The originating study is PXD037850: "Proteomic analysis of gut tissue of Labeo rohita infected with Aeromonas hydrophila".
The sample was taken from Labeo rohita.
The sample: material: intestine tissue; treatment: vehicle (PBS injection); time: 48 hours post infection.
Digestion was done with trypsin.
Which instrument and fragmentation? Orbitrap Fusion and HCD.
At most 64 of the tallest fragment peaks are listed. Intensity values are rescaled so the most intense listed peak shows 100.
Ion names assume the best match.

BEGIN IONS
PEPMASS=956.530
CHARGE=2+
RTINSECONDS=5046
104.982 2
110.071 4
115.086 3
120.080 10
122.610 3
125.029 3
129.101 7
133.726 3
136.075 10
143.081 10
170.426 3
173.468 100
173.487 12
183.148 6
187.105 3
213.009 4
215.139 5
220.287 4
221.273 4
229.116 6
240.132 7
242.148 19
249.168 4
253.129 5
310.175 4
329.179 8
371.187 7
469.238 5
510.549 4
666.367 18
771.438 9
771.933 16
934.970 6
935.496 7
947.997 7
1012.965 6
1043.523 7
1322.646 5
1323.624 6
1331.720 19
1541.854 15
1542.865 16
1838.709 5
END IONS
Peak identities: 1331.720 (y12), 242.148 (b2), 666.367 (y12^2+), 771.933 (y14^2+ iso1), 1542.865 (y14 iso1), 1541.854 (y14), 143.081 (b1), 136.075 (immonium Y), 771.438 (y14^2+), 371.187 (b3), 240.132 (internal PAA), 129.101 (y1-18), 947.997 (precursor-17^2+), 310.175 (y2), 115.086 (a1)
First choice: (+43.01)-VVEPLPAALVRPDTTYK (40%); alternatively anything else (60%)